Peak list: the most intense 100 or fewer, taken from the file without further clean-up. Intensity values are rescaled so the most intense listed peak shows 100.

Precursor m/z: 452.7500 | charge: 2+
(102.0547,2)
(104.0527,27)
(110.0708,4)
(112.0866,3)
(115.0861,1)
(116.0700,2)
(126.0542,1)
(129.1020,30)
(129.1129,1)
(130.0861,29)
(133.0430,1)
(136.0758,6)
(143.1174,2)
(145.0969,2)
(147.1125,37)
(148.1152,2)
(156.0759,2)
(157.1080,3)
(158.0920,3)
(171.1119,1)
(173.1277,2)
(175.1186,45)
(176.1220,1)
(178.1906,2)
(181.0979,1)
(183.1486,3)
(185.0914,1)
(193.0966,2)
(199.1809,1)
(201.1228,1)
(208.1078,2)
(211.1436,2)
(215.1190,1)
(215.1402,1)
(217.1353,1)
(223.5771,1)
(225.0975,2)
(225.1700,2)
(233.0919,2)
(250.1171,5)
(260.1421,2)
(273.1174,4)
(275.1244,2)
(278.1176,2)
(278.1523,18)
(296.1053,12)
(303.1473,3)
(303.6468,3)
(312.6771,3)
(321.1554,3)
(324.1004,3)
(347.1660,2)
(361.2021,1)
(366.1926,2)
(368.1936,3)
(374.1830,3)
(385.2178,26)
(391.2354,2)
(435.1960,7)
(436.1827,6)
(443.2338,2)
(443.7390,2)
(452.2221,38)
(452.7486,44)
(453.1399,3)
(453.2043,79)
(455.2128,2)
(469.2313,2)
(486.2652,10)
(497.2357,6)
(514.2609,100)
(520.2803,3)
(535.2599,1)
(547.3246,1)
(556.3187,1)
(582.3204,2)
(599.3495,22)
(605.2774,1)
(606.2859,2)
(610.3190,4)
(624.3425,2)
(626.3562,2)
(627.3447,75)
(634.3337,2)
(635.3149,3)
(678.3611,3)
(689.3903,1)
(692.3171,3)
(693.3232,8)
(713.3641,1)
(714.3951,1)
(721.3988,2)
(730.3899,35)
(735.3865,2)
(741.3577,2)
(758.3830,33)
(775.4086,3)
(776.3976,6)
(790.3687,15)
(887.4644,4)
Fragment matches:
imm E: 102.05
imm M: 104.05
imm R-NH3: 112.09
y(1)-H2O+: 129.10
a(1)+: 129.11
y(1)-NH3+: 130.09
y(1)+: 147.11
y(1)+ M+1: 148.12
y(2)-H2O+: 260.14
y(2)+: 278.15
b(3)-NH3+: 368.19
b(3)+: 385.22
y(3)+: 391.24
precursor-H2O++: 443.74
precursor++: 452.75
a(4)+: 486.27
b(4)-NH3+: 497.24
b(4)+: 514.26
y(4)+: 520.28
a(5)+: 599.35
b(5)-NH3+: 610.32
b(5)+: 627.34
a(6)+: 730.39
b(6)-NH3+: 741.36
b(6)+: 758.38
Candidate: RIDEIMK
Certainty: 0.99
Mods: none; Chemical formula: C38H69N11O12S; Calculated mass: 903.4848 Da; Share of listed intensity explained: 59%; Bonds covered: 4 of 6; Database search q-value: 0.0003; Observed mass: 903.485 Da; Order taken from the database: R1-D3

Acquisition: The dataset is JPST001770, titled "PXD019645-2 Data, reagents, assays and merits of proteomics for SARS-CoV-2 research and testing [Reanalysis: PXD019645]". Proteins were proteolysed with trypsin. The mass spectrometer was Orbitrap Fusion Lumos.